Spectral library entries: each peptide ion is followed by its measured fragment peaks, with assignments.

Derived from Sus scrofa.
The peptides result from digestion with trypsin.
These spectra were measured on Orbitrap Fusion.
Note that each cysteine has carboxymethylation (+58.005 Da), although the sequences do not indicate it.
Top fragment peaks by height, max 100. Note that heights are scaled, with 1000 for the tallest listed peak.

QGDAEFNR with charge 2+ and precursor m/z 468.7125
  101.07   134 a1
  102.06   84 E immonium
  110.07   146
  112.09   63 R-NH3 immonium
  113.07   27
  115.09   43
  120.08   96 F immonium
  129.07   41
  129.10   223
  130.09   43
  136.04   42
  136.08   46
  140.08   156
  141.07   123
  141.10   45
  143.08   29
  143.12   30
  147.11   59
  155.08   32
  158.09   119 a2
  159.08   123 internal DA-CO
  168.08   226 b2-H2O
  169.06   188 b2-NH3
  171.08   27
  173.09   63 internal AE-CO
  173.13   105
  173.50   31
  175.12   464 y1
  185.09   63
  186.09   45 b2
  187.07   103 internal DA
  201.09   116 internal AE
  205.12   62
  211.12   48
  212.11   32
  213.09   31
  226.12   26
  226.16   44
  235.11   37
  238.09   45
  252.14   26
  255.11   83
  256.10   42
  262.12   36 internal FN
  263.11   34
  272.14   176 y2-NH3
  283.11   229 b3-H2O
  284.09   516 b3-NH3
  289.17   255 y2
  302.17   97
  306.16   76
  309.12   80
  316.12   33 internal DAE
  326.15   26
  327.13   151
  343.24   52
  354.15   109 b4-H2O
  355.13   145 b4-NH3
  401.20   35
  402.18   61
  419.21   135 y3-NH3
  424.20   29
  428.27   159
  436.24   1000 y3
  438.17   27
  442.32   34
  450.71   42
  451.20   75
  455.19   28
  459.71   852 precursor-H2O++
  470.31   73
  474.25   105
  483.19   128 b5-H2O
  484.19   64
  488.25   32
  530.24   33
  547.27   290 y4-H2O
  548.26   106
  565.28   669 y4
  583.30   37
  605.35   37
  611.32   45
  618.31   42 y5-H2O
  619.30   52 y5-NH3
  630.26   33 b6-H2O
  633.34   102
  636.32   578 y5
  652.28   45
  671.32   45
  724.38   159
  734.33   39
  735.44   37
  744.31   35 b7-H2O
  751.34   366 y6
  762.31   27 b7
  769.40   30
  800.36   30
  808.36   247 y7
  835.37   29
  836.37   34
How sure: 0.99

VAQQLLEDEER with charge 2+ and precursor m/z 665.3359
  120.08   62
  129.10   198
  130.09   38
  136.08   129
  143.12   150 a2
  146.09   44
  147.11   84
  168.08   31
  171.08   71
  171.11   182 b2
  173.50   248
  175.12   215 y1
  183.08   51
  185.09   32
  199.11   45
  200.11   133 internal AQ
  201.13   36
  214.12   42
  216.10   72
  226.12   33
  227.10   35
  230.08   33
  239.12   61
  240.10   97
  242.15   53 internal QL
  244.17   44
  257.13   132 internal QQ
  260.20   42
  276.17   127
  277.12   44
  287.14   33 y2-NH3
  299.17   186 b3
  304.17   156 y2
  311.14   53
  316.20   52
  318.19   57
  325.19   51
  328.17   96 internal AQQ
  331.24   63
  335.13   82
  353.19   168
  391.20   44
  406.17   194
  424.23   32
  427.24   94 b4
  433.21   199 y3
  441.25   57 internal AQQL
  466.27   46
  473.25   38
  482.99   40
  495.30   40
  507.25   50 y8-H2O++
  540.32   59 b5
  548.24   282 y4
  562.77   69
  571.28   299 y9-H2O++
  634.29   45
  659.36   88
  660.27   33
  662.34   32
  677.28   590 y5
  732.38   30
  747.37   86
  748.36   31
  758.42   53
  773.34   31 y6-NH3
  780.39   35
  789.38   39
  790.37   1000 y6
  812.41   31
  814.45   41
  816.44   35
  818.38   32
  819.40   31
  827.41   44
  830.40   33
  831.41   35
  885.43   45 y7-H2O
  886.43   46 y7-NH3
  890.38   34
  897.44   31
  903.45   732 y7
  910.44   93
  911.42   36
  991.49   33
  1002.49   34
  1013.49   98 y8-H2O
  1014.49   294 y8-NH3
  1031.51   477 y8
  1048.54   38
  1099.54   39
  1113.56   38
  1117.56   44
  1130.52   137
  1142.54   124 y9-NH3
  1143.53   64
  1159.57   140 y9
  1230.60   47 y10
  1231.58   130
  1232.57   45
How sure: 0.99

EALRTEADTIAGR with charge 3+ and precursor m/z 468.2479
  129.07   17 internal AG
  129.10   82
  130.05   23
  130.09   18
  136.08   28
  147.11   32
  155.08   60
  157.11   17 y1-H2O
  157.14   20
  158.09   124 y1-NH3
  159.08   20 internal AD-CO
  171.08   25
  172.11   25
  173.09   79 a2
  173.50   61
  175.12   255 y1
  183.08   42 b2-H2O
  183.11   23
  187.07   48 internal AD
  187.15   145 internal TI-CO
  189.09   32 internal DT-CO
  199.07   19 internal DT-H2O
  201.09   26 b2
  201.13   18
  203.11   34 internal TE-CO
  208.64   18 y4++
  215.12   89 y2-NH3
  215.14   32 internal TI
  217.08   46 internal DT
  231.10   46 internal TE
  232.14   189 y2
  253.17   32
  268.14   26
  284.16   27
  286.15   125 y3-NH3
  296.16   21 b3-H2O
  303.18   1000 y3
  332.68   26
  343.19   21 y7-H2O++
  359.21   25
  387.20   22 internal RTE
  399.24   24 y4-NH3
  416.27   403 y4
  435.24   17
  440.30   22
  452.27   210 b4-H2O
  473.29   25
  485.24   23 b9-H2O++
  499.30   20 y5-H2O
  504.28   24
  509.29   22
  513.32   51
  517.32   348 y5
  518.78   22
  525.32   53
  535.31   80
  536.29   48 y10-H2O++
  536.79   24
  545.29   38 y10++
  548.32   19
  553.32   142 b5-H2O
  571.33   37 b5
  573.27   45
  590.32   23
  592.83   33 y11-H2O++
  601.84   133 y11++
  614.34   60 y6-H2O
  632.34   157 y6
  637.35   70 y12++
  638.34   24
  654.37   114
  672.37   24 a6
  682.36   452 b6-H2O
  685.37   41 y7-H2O
  686.36   51 y7-NH3
  700.37   79 b6
  703.38   80 y7
  707.39   24
  720.35   29
  725.40   50
  735.39   21
  753.40   160 b7-H2O
  757.40   19
  770.42   34
  771.41   40 b7
  772.41   23
  796.44   37
  814.43   21
  821.40   18
  850.42   40
  868.42   445 b8-H2O
  886.44   193 b8
  907.46   24
  925.45   60
  933.46   29
  941.48   28
  943.47   24
  951.46   109
  969.47   188 b9-H2O
  987.48   64 b9
How sure: 0.99